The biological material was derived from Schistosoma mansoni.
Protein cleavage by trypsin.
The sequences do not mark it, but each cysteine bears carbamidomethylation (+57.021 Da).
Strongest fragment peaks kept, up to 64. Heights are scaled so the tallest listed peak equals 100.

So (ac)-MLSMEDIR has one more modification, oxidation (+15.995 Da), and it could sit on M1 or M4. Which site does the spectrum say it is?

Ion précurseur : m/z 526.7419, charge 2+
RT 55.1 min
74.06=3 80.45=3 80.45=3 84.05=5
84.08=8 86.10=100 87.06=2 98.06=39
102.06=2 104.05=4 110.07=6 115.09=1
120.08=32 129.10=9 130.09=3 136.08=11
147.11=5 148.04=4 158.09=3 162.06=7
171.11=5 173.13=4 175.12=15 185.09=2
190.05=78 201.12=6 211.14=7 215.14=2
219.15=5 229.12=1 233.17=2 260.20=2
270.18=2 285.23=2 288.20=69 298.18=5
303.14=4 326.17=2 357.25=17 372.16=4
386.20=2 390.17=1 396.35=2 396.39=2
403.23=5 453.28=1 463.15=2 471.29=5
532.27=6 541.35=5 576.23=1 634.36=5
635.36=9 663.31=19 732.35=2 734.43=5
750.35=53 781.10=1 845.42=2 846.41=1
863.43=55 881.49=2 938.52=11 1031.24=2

A fit to b1 at 190.05, y6 at 750.35 and y7 at 863.43 is obtained with M1 and not with M4. The site is M1, that is, (ac)-M(ox)LSMEDIR.

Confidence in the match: 0.99
Fragment annotation: {"175.12": "y1", "288.20": "y2", "403.23": "y3", "532.27": "y4", "663.31": "y5", "750.35": "y6", "863.43": "y7", "190.05": "b1", "303.14": "b2", "390.17": "b3", "158.09": "y1-NH3", "386.20": "y3-NH3", "845.42": "y7-H2O", "846.41": "y7-NH3", "326.17": "b3-CH4SO", "372.16": "b3-H2O", "162.06": "a1", "173.13": "internal LS-CO", "201.12": "internal LS", "229.12": "internal DI", "463.15": "internal SMED", "84.05": "Imm-E-H2O", "86.10": "Imm-L/I", "102.06": "Imm-E", "104.05": "Imm-M"}